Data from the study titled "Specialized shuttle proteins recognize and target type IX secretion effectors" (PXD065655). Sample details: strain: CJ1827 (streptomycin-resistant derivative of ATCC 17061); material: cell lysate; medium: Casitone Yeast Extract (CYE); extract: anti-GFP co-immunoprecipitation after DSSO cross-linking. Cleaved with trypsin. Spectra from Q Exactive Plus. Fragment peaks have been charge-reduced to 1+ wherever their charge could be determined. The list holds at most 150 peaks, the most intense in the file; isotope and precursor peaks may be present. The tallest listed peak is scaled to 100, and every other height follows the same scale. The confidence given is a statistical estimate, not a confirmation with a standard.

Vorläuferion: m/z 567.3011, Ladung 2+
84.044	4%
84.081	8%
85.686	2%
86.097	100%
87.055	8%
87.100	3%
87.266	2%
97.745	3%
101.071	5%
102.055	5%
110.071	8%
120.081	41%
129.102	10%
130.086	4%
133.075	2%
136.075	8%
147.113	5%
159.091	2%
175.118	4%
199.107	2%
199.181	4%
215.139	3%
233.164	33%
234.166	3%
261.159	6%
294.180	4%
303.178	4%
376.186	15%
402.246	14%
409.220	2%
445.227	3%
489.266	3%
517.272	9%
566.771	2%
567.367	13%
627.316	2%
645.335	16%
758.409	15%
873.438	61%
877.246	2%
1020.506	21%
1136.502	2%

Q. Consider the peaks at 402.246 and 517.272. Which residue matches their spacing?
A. The separation is 115.026, consistent with aspartate (D) at residue mass 115.027.

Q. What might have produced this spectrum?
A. IFDLQDVGAR
Confidence: secure
Close rivals: -

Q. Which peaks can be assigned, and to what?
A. Imm-Q-NH3 (84.044), Imm-L/I (86.097), Imm-L/I+i (87.100), Imm-Q (101.071), Imm-F (120.081), y1 (175.118), a2 (233.164), a2+i (234.166), b2 (261.159), y3 (303.178), b3 (376.186), y4 (402.246), b4 (489.266), y5 (517.272), y6-H2O (627.316), y6 (645.335), y7 (758.409), y8 (873.438), y9 (1020.506)

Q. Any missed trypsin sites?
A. No missed sites.

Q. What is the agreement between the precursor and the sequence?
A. Since the calculated m/z is 567.3011, the error works out to 0.0 ppm.

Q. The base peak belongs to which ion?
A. m/z 86.097 corresponds to Imm-L/I, i.e. the immonium ion of leucine or isoleucine.